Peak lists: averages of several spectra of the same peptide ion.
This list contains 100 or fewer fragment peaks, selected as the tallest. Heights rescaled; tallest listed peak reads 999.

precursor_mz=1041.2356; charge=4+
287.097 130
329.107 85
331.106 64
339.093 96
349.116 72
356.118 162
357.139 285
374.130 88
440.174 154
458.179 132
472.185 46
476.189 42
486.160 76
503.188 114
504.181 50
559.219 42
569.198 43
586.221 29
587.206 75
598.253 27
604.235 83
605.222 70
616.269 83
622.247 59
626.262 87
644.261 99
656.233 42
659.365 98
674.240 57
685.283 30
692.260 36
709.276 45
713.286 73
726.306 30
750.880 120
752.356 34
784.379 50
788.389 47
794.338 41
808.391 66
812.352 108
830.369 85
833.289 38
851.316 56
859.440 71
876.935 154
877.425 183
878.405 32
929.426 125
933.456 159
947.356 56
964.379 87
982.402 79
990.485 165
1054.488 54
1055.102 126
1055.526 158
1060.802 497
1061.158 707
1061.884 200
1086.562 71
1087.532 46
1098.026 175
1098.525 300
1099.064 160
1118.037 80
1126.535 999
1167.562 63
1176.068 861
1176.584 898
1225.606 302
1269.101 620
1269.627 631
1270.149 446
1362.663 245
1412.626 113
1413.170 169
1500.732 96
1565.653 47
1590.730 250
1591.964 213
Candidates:
  DNGSFTSC[Carbamidomethyl]LPGSDTWSVVGSEIIHDREEQVAEIWNAR (99%)
Mods: carbamidomethylation on C8; Cleavages seen: 20 of 36; Order not shown by the fragments: D1-G3, F5-T6, P10-W15, E21-I22, R26-E28, Q29-V30, I33-R37
Peak annotations: b3+ at 287.097, int(TSC[Carbamidomethyl]-H2O) at 331.106, int(TSC[Carbamidomethyl]) at 349.116, b4-H2O+ at 356.118, int(PGSD) at 357.139, b4+ at 374.130, int(PGSDT) at 458.179, b5-H2O+ at 503.188, b5-NH3+ at 504.181, b6-H2O+ at 604.235, b6-NH3+ at 605.222, b6+ at 622.247, int(PGSDTW) at 644.261, y5+ at 659.365, b7-NH3+ at 692.260, b7+ at 709.276, y12++ at 750.880, y20+++ at 784.379, y6+ at 788.389, y13++ at 808.391, b8-H2O+ at 851.316, y7+ at 859.440, y14++ at 876.935, y14++ 13C at 877.425, y15++ at 933.456, b9-H2O+ at 964.379, b9+ at 982.402, y17++ at 1054.488, y28+++ at 1060.802, y9+ at 1086.562, y18++ at 1098.026, y29+++ at 1098.525, y19-NH3++ at 1118.037, y19++ at 1126.535, y20-NH3++ at 1167.562, y20++ at 1176.068, y20++ 13C at 1176.584, y21++ at 1225.606, y22++ at 1269.101, y12+ at 1500.732, y28++ at 1590.730

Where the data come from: The biological material was derived from Escherichia coli. Precursor fragmentation: HCD.